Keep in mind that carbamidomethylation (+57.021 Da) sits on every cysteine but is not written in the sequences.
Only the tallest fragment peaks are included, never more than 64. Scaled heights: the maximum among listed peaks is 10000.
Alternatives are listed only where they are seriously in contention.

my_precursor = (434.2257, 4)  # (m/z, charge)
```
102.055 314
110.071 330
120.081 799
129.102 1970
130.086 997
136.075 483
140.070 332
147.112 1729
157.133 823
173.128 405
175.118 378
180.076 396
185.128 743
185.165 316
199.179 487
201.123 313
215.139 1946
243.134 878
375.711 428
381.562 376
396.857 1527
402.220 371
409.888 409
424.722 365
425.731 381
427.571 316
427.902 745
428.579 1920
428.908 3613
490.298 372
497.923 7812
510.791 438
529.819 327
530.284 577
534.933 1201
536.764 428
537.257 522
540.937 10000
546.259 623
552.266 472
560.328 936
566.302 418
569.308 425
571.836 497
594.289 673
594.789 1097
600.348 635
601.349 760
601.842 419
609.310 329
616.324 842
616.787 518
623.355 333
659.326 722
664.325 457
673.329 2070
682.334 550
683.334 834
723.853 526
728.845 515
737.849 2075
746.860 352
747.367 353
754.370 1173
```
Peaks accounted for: 540.937 y12+++, 497.923 y11+++, 673.329 b10++, 129.102 y1-H2O, 215.139 a2, 147.112 y1, 130.086 y1-NH3, 243.134 b2, 120.081 Imm-F, 664.325 b10-H2O++, 402.220 y6++, 102.055 Imm-E
Proposed sequence: LEFERQQREELEK [very strong, 98%]
Modifications: none; Molecular formula: C74H120N22O26; Precursor mass error: -0.4 ppm; Cleavages seen: 5 of 12; Neutral mass: 1732.874 Da

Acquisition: Recorded for this sample: run type: standard. The fragments were produced by HCD. Origin: chemical peptide synthesis.